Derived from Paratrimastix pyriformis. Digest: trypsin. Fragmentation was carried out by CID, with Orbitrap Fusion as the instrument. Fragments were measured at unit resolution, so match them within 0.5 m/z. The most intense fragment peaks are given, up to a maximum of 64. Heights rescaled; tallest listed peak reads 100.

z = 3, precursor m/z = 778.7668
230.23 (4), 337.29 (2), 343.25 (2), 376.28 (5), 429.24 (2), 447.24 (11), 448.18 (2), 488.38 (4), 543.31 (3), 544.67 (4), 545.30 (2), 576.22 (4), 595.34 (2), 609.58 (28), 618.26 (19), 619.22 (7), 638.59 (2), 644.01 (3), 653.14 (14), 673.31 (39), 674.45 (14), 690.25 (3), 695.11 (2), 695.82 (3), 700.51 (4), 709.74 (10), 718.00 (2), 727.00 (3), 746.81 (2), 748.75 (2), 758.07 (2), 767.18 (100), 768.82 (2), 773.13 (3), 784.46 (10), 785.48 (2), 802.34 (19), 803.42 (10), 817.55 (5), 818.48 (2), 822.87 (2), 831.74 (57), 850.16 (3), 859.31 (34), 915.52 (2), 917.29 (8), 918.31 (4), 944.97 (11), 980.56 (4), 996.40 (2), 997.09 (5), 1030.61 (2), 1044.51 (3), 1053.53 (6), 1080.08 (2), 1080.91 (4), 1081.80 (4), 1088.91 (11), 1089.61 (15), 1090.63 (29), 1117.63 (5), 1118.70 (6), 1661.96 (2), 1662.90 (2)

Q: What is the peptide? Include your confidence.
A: (tmt)-LC(cam)DK(tmt)LESLDEPEAK(tmt)
Confidence in the match: near certain

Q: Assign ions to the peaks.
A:
343.25	b1
376.28	y1
429.24	y2-H2O
447.24	y2
448.18	y2 iso1
488.38	b4++
576.22	y3
609.58	b6++
618.26	b3
619.22	b3 iso1
644.01	b7-H2O++
653.14	b7++
673.31	y4
674.45	y4 iso1
700.51	b8-H2O++
709.74	b8++
758.07	b9-H2O++
767.18	b9++
784.46	y5-H2O
785.48	y5-H2O iso1
802.34	y5
803.42	y5 iso1
831.74	b10++
859.31	y11++
917.29	y6
918.31	y6 iso1
944.97	b12++
996.40	y13++
1030.61	y7
1117.63	y8
1661.96	b10
1662.90	b10 iso1